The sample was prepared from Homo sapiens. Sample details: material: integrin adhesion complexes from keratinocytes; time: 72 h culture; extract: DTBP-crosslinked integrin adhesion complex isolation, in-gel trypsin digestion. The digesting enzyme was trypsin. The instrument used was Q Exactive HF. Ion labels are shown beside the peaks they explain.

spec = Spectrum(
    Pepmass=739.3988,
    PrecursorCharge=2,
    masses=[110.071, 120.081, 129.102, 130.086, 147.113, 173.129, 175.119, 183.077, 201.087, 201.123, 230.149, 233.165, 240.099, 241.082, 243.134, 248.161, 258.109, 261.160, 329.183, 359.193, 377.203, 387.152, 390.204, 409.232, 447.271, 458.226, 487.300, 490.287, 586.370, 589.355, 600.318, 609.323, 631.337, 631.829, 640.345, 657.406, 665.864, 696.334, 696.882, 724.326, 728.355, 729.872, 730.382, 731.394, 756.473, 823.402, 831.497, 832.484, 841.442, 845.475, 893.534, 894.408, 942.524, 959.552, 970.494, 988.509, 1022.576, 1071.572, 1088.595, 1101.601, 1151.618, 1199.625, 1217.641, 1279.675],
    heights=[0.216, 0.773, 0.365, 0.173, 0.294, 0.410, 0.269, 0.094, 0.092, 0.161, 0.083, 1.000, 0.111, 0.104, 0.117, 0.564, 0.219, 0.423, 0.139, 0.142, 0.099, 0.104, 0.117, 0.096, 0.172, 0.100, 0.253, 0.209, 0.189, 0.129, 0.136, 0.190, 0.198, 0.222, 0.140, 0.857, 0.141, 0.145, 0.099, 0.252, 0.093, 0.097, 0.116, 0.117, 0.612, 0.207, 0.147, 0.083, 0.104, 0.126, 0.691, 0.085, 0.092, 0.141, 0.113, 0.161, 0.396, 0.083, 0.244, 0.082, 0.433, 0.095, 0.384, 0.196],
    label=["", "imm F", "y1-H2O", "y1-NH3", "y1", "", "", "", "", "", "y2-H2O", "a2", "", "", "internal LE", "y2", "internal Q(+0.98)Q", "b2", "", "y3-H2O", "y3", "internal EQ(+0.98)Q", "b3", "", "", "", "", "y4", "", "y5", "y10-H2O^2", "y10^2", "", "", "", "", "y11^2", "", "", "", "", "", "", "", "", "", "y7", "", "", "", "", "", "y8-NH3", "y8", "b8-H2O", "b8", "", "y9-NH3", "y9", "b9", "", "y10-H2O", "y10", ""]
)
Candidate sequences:
1. FLEQ(+0.98)QNKVLETK, probability 0.95
Modifications: deamidation on Q4
Formula: C66H108N16O22
Explained intensity: 47%
Precursor neutral mass: 1476.783 Da
Residues the ladder does not order: N6-K7